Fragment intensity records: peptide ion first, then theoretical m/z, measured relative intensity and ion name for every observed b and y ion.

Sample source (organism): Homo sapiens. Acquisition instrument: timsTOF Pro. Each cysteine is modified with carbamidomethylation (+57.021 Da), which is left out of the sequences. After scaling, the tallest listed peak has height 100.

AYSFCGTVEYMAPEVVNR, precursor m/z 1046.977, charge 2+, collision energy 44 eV
-----
1. 1624.75	22 y14
2. 1464.72	20 y13
3. 1407.69	4 y12
4. 1380.56	23 b12
5. 1309.52	28 b11
6. 1306.65	27 y11
7. 1207.58	44 y10
8. 1178.48	29 b10
9. 1078.54	33 y9
10. 1015.42	20 b9
11. 915.47	37 y8
12. 886.38	64 b8
13. 787.31	33 b7
14. 784.43	52 y7
15. 713.39	100 y6
16. 686.26	28 b6
17. 629.24	56 b5
18. 487.30	43 y4
19. 469.21	21 b4
20. 388.23	40 y3
21. 322.14	40 b3
-----

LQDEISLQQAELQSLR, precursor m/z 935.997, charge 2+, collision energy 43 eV
-----
1. 1272.69	42 y11
2. 1185.66	70 y10
3. 1072.57	100 y9
4. 944.52	91 y8
5. 927.48	74 b8
6. 816.46	75 y7
7. 745.42	40 y6
8. 686.34	84 b6
9. 616.38	50 y5
10. 599.30	66 b5
11. 503.29	66 y4
12. 486.22	94 b4
-----

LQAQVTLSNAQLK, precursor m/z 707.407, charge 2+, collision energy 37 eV
-----
1. 1172.66	79 y11
2. 1154.62	36 b11
3. 1101.63	42 y10
4. 973.57	58 y9
5. 955.52	41 b9
6. 874.50	43 y8
7. 773.45	32 y7
8. 660.37	100 y6
9. 573.34	8 y5
10. 459.29	83 y4
11. 441.25	48 b4
12. 313.19	6 b3
13. 242.15	46 b2
-----